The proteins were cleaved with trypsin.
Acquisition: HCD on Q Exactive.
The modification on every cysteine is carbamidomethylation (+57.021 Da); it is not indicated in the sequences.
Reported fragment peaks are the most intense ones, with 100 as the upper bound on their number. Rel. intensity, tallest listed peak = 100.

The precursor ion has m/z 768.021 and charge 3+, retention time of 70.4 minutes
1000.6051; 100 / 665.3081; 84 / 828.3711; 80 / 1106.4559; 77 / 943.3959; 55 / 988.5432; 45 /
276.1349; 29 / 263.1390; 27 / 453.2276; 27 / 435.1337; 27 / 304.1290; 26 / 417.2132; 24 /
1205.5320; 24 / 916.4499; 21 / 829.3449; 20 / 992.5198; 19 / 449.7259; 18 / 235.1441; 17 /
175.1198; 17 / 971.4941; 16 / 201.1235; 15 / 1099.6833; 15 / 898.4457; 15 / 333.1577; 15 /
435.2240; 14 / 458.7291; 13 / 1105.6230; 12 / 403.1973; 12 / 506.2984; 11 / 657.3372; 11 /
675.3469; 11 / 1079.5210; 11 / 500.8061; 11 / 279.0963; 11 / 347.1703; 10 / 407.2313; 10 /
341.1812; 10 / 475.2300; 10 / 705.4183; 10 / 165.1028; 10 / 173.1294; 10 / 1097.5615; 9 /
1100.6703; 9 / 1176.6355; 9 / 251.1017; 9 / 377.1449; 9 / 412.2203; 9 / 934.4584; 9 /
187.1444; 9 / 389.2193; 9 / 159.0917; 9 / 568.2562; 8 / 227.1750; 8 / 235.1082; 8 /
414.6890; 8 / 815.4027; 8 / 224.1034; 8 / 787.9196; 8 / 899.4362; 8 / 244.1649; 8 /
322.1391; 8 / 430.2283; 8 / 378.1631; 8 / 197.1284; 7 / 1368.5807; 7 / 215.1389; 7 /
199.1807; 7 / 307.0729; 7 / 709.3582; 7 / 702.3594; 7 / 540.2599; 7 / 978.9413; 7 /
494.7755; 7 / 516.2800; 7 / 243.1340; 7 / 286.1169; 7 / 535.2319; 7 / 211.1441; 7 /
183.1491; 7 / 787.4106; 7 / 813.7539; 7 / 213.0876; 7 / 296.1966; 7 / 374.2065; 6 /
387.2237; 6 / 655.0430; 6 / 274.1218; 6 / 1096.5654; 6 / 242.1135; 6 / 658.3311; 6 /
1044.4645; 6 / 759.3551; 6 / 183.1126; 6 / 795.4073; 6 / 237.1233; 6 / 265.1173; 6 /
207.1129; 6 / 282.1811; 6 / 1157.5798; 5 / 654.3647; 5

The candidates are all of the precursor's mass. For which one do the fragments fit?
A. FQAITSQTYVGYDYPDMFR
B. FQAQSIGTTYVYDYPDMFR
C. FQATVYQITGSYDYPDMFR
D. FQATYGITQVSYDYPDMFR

FQAQSIGTTYVYDYPDMFR, candidate B. Ion matches (b and y): 11 for A, 16 for B, 11 for C and 11 for D.

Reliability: near certain, 99%
Ions assigned:
- y1, 175.1198
- b2, 276.1349
- y5++, 333.1577
- b3, 347.1703
- int VYD, 378.1631
- y6++, 414.6890
- y3, 453.2276
- b4, 475.2300
- y4, 568.2562
- b6-H2O, 657.3372
- y5, 665.3081
- b6, 675.3469
- b8-H2O, 815.4027
- y6, 828.3711
- b9-H2O, 916.4499
- b9, 934.4584
- y7, 943.3959
- b10-H2O, 1079.5210
- y8, 1106.4559
- y9, 1205.5320
- y10, 1368.5807